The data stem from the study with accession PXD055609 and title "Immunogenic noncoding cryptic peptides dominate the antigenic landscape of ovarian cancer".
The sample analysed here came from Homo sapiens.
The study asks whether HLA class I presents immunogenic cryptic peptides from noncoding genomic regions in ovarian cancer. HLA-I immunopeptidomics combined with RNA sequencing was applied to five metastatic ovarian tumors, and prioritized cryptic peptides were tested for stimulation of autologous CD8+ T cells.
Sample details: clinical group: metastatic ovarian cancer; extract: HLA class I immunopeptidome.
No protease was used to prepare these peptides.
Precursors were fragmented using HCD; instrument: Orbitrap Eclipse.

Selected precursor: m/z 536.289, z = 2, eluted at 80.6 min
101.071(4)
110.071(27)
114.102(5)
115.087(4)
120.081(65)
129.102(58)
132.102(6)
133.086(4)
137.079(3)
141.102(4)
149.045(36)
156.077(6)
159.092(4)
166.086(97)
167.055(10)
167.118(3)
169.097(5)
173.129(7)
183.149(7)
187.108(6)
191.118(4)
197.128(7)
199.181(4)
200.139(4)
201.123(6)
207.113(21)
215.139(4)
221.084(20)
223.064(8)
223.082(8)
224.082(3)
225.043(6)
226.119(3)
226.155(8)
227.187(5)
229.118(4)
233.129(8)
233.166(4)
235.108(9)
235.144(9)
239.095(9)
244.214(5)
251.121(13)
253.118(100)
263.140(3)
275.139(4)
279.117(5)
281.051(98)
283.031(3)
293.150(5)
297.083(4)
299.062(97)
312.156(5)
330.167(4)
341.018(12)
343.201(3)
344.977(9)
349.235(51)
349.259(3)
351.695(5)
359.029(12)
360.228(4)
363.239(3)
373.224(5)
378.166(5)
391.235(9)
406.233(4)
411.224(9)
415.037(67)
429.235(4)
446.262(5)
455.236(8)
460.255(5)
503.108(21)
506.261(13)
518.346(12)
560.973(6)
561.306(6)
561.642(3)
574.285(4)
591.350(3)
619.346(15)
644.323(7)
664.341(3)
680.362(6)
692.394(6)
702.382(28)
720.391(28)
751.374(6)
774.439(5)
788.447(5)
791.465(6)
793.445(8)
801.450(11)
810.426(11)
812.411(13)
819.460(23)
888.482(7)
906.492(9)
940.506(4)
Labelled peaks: 166.086: y1 +F; 253.118: y2 +S; 391.235: b3 +KYV; 506.261: b4 +D; 619.346: b5 +L; 720.391: b6 +T; 819.460: b7 +V; 906.492: b8 +S; 235.108: y2-H2O; 275.139: b2-NH3; 373.224: b3-H2O; 702.382: b6-H2O; 351.695: b6-H2O++; 801.450: b7-H2O; 888.482: b8-H2O; 363.239: a3; 591.350: a5; 692.394: a6; 791.465: a7; 312.156: internal-DLT-H2O; 330.167: internal-DLT; 378.166: internal-YVD; 429.235: internal-VDLT; 120.081: immonium F
Candidate sequences:
- KYVDLTVSF (prob. 99%)
Modifications: none
Chemical formula: C51H78N10O15
Calculated mass: 1070.5648 Da
Bonds covered: 6 of 8
Organism: Homo sapiens
Measured neutral mass: 1070.563 Da